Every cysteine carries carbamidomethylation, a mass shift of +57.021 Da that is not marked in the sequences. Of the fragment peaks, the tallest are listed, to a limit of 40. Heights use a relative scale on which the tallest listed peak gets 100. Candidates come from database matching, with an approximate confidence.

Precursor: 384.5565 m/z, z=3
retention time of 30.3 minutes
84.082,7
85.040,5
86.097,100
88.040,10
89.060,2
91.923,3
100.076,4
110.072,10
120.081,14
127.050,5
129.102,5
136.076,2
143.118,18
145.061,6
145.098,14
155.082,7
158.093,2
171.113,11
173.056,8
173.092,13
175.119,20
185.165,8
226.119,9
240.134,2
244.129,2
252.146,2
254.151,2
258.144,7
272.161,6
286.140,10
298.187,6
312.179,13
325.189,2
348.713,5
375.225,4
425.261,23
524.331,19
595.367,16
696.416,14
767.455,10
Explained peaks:
| m/z | ion |
|---|---|
| 86.097 | L/I immonium |
| 88.040 | a_1 |
| 110.072 | H immonium |
| 143.118 | int GL-CO |
| 145.061 | a_2 |
| 145.098 | int AT-CO |
| 155.082 | int AT-H2O |
| 158.093 | y_1-NH3 |
| 171.113 | int GL |
| 173.056 | b_2 |
| 173.092 | int AT |
| 175.119 | y_1 |
| 226.119 | int ATA-H2O |
| 244.129 | int ATA |
| 254.151 | int VAT-H2O |
| 258.144 | a_3 |
| 272.161 | int VAT |
| 286.140 | b_3 |
| 298.187 | y_5++ |
| 312.179 | y_2 |
| 348.713 | y_6++ |
| 375.225 | y_7-H2O++ |
| 425.261 | y_3 |
| 524.331 | y_4 |
| 595.367 | y_5 |
| 696.416 | y_6 |
| 767.455 | y_7 |
Candidate sequences:
#1 DGLVATAVLHR - 99%
Chemical formula: C50H86N16O15
Precursor mass error: +1.6 ppm
Explained intensity: 86%
From protein: Plexin-B2 (Plxnb2, B2RXS4)
Taxon: Mus musculus
Order taken from the database: D1-G2

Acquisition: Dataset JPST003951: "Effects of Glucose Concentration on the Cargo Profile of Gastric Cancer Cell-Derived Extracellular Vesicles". The specimen is from Mus musculus. Sample conditions: strain: GAN-KP gastric cancer cells; material: extracellular vesicles from conditioned medium. Protease: trypsin. Spectra were acquired on Q Exactive.